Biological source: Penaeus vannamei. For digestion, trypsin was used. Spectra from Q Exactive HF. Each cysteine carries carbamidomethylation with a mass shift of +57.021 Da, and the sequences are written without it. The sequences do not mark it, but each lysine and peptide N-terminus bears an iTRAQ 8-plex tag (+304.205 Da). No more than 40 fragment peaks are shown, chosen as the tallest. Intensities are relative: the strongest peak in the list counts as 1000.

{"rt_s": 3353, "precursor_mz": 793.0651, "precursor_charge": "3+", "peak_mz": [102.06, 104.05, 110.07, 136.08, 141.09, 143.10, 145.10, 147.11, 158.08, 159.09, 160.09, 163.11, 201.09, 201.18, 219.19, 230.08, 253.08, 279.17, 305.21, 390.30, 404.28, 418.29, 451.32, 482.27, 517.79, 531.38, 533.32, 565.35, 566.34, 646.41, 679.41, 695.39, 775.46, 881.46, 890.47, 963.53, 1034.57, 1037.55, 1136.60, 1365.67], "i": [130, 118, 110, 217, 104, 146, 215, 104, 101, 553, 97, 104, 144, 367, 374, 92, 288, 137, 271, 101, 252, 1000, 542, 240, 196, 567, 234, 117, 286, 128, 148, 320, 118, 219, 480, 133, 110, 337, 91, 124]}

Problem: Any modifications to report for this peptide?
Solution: Negative.

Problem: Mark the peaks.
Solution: 451.32 y1 +K, 566.34 y2 +D, 695.39 y3 +E, 881.46 y4 +W, 404.28 b1 +V, 533.32 b2 +E, 646.41 b3 +L, 890.47 b5 +ED, 1037.55 b6 +F, 1136.60 b7 +V, 1365.67 b9 +ND, 230.08 internal-ND, 102.06 imm(E), 104.05 imm(M), 159.09 imm(W), 305.21 cleaved tag

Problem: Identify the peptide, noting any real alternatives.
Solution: VELEDFVNDMWEDK 99%